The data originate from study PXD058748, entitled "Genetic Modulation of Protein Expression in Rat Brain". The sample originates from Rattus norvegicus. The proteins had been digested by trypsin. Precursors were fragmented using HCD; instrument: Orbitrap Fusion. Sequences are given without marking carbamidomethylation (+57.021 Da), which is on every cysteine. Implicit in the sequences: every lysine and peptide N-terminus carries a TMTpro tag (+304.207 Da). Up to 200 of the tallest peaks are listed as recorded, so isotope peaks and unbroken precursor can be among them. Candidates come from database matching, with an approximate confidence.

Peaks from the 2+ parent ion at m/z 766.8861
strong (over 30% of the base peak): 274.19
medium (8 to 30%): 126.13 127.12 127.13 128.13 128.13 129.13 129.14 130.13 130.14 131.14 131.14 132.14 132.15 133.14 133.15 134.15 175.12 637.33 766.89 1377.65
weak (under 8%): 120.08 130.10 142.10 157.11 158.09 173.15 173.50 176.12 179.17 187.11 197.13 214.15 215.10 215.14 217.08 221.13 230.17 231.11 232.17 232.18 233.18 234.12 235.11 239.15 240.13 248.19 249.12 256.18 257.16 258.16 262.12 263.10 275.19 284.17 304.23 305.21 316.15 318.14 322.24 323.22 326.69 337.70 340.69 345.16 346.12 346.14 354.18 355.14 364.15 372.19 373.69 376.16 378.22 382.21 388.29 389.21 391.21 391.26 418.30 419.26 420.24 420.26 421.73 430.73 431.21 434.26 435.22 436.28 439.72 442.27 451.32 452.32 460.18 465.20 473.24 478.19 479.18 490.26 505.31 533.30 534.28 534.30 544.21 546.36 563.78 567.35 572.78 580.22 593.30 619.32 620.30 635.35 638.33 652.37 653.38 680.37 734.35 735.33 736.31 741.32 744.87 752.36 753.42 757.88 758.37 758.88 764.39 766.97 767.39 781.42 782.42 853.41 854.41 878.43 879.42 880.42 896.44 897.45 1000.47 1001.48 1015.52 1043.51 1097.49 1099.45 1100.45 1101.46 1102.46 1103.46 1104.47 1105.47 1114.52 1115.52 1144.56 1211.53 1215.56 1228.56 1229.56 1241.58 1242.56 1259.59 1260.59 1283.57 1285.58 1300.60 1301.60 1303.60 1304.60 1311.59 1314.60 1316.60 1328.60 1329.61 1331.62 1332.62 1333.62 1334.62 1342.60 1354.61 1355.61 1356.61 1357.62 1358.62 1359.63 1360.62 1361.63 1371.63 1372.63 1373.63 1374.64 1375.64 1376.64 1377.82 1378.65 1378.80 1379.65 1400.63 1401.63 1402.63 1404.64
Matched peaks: y1 175.12, y2 274.19, y3 389.21, y4 490.26, y5 637.33, y6 752.36, y7 853.41, y8 1000.47, y9 1114.52, b1 419.26, b2 533.30, b3 680.37, b4 781.42, b5 896.44, b6 1043.51, b7 1144.56, b8 1259.59, y1-H2O 157.11, y1-NH3 158.09, y2-H2O 256.18, y2-NH3 257.16, y3-NH3 372.19, y4-NH3 473.24, y5-H2O 619.32, y5-NH3 620.30, y6-H2O 734.35, y6-NH3 735.33, y9-NH3 1097.49, b4-NH3 764.39, b5-H2O 878.43, b5-NH3 879.42, b8-H2O 1241.58, b8-NH3 1242.56, a1 391.26, a2 505.31, a3 652.37, a4 753.42, a6 1015.52, precursor-H2O++ 757.88, precursor-NH3++ 758.37, precursor++ 766.89, int. DV-CO 187.11, int. DV 215.10, int. TD 217.08, int. FT-CO 221.13, int. FT-H2O 231.11, int. NF-CO 234.12, int. DF-CO 235.11, int. FT 249.12, int. NF 262.12, int. DF 263.10, int. TDV 316.15, int. FTD-H2O 346.14, int. FTD 364.15, int. TDFT 465.20, int. NFTD 478.19, int. DFTD 479.18, F immonium 120.08, whole tag 305.21, reporter 126.13, reporter 127.12, reporter 127.13, reporter 128.13, reporter 128.13, reporter 129.13, reporter 129.14, reporter 130.13, reporter 130.14, reporter 131.14, reporter 131.14, reporter 132.14, reporter 132.15, reporter 133.14, reporter 133.15, reporter 134.15, y1 isotope 176.12, y2-NH3 isotope 258.16, y2 isotope 275.19, b1 isotope 420.26, b2 isotope 534.30, y5 isotope 638.33, a3 isotope 653.38, precursor-NH3++ isotope 758.88, precursor++ isotope 767.39, b4 isotope 782.42, y7 isotope 854.41, b5-NH3 isotope 880.42, b5 isotope 897.45, y8 isotope 1001.48, y9 isotope 1115.52, b8 isotope 1260.59
Best match: NNFTDFTDVR [near certain]
Modifications: only the fixed ones
Molecular formula: C61[13C]7H102N16[15N]2O22
Theoretical neutral mass: 1531.7592 Da
Precursor mass error: -1.0 ppm
Share of listed intensity explained: 82%
Bond coverage: 9 of 9
Species: Rattus norvegicus